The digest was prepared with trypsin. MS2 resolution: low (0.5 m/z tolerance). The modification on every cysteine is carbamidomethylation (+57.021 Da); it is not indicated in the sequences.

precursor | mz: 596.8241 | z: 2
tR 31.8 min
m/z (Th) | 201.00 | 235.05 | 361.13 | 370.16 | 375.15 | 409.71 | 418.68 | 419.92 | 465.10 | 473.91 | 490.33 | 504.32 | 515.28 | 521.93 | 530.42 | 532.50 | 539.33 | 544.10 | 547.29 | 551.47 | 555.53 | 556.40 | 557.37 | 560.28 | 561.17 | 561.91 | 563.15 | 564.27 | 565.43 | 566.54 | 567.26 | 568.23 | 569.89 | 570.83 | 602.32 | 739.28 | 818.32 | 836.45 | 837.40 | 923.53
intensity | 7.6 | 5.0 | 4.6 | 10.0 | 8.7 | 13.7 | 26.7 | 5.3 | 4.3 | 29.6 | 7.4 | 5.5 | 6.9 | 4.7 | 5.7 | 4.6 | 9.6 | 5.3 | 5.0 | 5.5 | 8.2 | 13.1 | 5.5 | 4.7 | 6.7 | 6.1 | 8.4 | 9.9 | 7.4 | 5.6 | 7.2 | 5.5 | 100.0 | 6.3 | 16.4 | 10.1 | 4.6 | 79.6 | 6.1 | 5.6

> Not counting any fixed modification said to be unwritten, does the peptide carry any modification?
No, none.

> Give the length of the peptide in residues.
Residues: 10.

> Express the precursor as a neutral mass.
By the relation M = (m/z − 1.00728) × 2, M is 1191.634 Da.

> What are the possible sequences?
DLQPHSVIQR [99%]

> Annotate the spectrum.
y7	836.45
y8-H2O 2+	473.91
y7 2+	418.68
y5	602.32
y7-H2O 2+	409.71
y6	739.28
y6 2+	370.16
y9 2+	539.33
a2	201.00
y4	515.28
y7 13C	837.40
y7-H2O	818.32

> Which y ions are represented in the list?
y4, y5, y6, y7 and y9.

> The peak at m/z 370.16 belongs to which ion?
The peak at m/z 370.16 is the ion y6 2+, which here means the last 6 residues (HSVIQR), charge 2+.

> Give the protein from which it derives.
Nuclear receptor-interacting protein 2 (Nrip2, Q9JHR9, Mus musculus), residues 62 to 71; the same sequence is also encoded elsewhere (other genes: 2).